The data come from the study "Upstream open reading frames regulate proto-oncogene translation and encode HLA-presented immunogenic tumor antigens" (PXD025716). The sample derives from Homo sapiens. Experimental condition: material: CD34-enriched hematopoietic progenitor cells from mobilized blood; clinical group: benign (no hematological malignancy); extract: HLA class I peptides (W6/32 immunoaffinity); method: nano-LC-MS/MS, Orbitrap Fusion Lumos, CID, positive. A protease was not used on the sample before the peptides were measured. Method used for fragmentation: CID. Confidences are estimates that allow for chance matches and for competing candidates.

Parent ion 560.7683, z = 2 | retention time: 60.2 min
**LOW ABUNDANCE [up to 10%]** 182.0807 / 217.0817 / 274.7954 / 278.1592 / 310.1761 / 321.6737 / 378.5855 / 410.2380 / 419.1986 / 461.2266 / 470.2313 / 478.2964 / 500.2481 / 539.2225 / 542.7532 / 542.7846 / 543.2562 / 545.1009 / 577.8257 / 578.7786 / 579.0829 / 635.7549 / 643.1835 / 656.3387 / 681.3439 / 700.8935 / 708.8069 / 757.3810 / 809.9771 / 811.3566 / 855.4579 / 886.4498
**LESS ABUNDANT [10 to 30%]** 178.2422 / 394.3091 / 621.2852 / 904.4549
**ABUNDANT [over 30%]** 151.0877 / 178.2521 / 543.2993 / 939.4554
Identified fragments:
y1: 182.0807
y2: 310.1761
y6: 757.3810
y7: 904.4549
b2: 217.0817
b7: 811.3566
b8: 939.4554
b8^2: 470.2313
y7-H2O: 886.4498
b8-H2O^2: 461.2266
Leading candidate: SEFFKDGKY [confident, 98%]
Modifications: none
Monoisotopic mass: 1119.5237 Da
Backbone bonds with an ion: 4 of 8
From protein: Enolase 1 (ENO1, P00924)
Position in protein: 251-259
Protein's organism: Saccharomyces cerevisiae
Stretches of unproven order: S1-E2, F4-G7